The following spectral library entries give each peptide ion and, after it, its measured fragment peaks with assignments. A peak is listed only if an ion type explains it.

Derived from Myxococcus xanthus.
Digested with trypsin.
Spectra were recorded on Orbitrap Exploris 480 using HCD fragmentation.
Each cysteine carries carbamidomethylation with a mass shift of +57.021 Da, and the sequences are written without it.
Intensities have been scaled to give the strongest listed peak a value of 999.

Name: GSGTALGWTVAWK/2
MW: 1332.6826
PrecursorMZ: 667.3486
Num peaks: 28
285.119 108 b4-H2O
303.130 83 b4
316.166 23 y2-NH3
333.192 222 y2
343.197 24 internal-GTAL
345.155 24 internal-GWT
346.170 37 a5
356.157 299 b5-H2O
374.164 95 b5
404.230 247 y3
458.239 25 internal-LGWT
459.256 87 a6
469.241 196 b6-H2O
487.256 61 b6
503.298 101 y4
526.261 36 b7-H2O
586.315 45 y11-H2O++
604.345 193 y5
658.342 72 p-H2O++
712.345 27 b8-H2O
790.425 187 y6
829.435 24 y7-H2O
847.446 999 y7
960.531 519 y8
983.498 23 b11-H2O
1031.568 304 y9
1132.609 38 y10
1189.639 42 y11
Conf.: 0.99